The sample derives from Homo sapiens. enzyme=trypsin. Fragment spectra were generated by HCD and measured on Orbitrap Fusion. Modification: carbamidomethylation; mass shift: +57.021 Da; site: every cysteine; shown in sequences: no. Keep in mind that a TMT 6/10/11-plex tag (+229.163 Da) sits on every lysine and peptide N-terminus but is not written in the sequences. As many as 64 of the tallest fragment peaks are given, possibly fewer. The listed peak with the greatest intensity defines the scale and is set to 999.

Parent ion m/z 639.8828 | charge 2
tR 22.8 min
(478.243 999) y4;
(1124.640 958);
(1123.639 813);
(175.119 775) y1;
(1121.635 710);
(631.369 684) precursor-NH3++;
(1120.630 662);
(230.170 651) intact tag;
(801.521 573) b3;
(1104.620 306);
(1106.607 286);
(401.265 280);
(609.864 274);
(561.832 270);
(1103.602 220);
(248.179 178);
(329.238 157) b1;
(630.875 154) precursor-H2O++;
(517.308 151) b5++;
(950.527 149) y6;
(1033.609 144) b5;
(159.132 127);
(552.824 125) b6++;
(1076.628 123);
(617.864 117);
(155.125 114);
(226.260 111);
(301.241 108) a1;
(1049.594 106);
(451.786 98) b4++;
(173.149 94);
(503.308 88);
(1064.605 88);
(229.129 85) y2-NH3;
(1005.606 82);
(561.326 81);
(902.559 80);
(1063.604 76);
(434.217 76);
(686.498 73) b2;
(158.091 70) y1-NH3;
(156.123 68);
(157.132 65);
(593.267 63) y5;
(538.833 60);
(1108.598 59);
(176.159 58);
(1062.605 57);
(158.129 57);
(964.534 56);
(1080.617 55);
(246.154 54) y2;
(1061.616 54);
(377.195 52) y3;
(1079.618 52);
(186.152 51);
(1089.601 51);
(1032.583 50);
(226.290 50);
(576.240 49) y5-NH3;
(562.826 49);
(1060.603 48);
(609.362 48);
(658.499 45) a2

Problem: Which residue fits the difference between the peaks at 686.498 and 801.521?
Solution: Difference 115.023, in line with aspartate (D) (residue mass 115.027).

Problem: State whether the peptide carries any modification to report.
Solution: The answer is no.

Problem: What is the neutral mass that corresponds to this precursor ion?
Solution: The neutral mass is 1277.751 Da, from (m/z − 1.00728) × 2.

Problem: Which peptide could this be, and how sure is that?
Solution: VKDTMAR
How sure: 99%
Runners-up: none close

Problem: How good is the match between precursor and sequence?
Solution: The deviation from the calculated m/z of 639.8838 is -1.6 ppm.

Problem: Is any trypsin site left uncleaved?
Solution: 1 found, after K2.

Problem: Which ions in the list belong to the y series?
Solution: y1, y2, y3, y4, y5 and y6.

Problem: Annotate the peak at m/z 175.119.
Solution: The signal at m/z 175.119 corresponds to y1, namely the last residue (R), charge 1+.